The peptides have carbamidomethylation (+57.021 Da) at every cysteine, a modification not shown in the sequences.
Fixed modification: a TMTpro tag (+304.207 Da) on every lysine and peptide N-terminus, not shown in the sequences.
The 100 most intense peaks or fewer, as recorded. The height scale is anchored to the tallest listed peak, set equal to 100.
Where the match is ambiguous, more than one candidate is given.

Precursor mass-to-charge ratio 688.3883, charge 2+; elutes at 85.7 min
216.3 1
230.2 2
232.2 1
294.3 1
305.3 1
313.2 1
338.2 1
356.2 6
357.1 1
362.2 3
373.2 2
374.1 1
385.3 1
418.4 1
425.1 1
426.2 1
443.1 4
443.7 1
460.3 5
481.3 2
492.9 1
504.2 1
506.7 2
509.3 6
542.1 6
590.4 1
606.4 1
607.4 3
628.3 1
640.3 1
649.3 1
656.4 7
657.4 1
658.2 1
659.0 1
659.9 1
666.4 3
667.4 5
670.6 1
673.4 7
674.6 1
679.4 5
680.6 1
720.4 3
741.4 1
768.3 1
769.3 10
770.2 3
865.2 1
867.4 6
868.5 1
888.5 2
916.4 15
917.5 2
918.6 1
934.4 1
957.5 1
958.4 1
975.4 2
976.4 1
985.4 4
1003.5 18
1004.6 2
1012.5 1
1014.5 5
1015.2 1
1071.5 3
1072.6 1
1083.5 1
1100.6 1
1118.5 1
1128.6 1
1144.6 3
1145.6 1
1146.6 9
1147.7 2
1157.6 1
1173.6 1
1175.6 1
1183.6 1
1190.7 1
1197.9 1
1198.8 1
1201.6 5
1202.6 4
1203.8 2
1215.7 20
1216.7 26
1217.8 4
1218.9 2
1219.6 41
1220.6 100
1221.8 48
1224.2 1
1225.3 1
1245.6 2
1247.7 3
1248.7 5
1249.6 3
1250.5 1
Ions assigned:
460.3 → y(4)
607.4 → y(5)
720.4 → y(6)
867.4 → y(7)
1014.5 → y(8)
362.2 → b(1)
509.3 → b(2)
656.4 → b(3)
769.3 → b(4)
916.4 → b(5)
1003.5 → b(6)
1201.6 → b(8)
356.2 → y(3)-NH3
443.1 → y(4)-NH3
985.4 → b(6)-H2O
679.4 → p-H2O²⁺
357.1 → y(3)-NH3 M+1
657.4 → b(3) M+1
770.2 → b(4) M+1
868.5 → y(7) M+1
917.5 → b(5) M+1
1004.6 → b(6) M+1
1202.6 → b(8) M+1
ID: GFFLFSPTR [confident, 99%]
Mods: only the fixed ones; Chemical formula: C61[13C]7H99N13[15N]2O15; Error: -0.0 ppm; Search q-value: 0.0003; From protein: Cytochrome P450 4A14 (Cyp4a14, O35728); Location: 2-10; Measured neutral mass: 1374.762 Da

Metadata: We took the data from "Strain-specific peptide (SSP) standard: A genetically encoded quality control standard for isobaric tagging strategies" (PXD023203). The sample analysed here came from Mus musculus. Sample details: material: liver; mixed channels: liver from 8 mouse strains (129S1/SvImJ, A/J, C57BL/6J, CAST/EiJ, NOD/ShiLtJ, NZO/HlLtJ, PWK/PhJ, WSB/EiJ). Enzymatic digestion was performed using trypsin. How were the spectra acquired? On Orbitrap Eclipse, using CID. Fragments were measured at unit resolution, so match them within 0.5 m/z.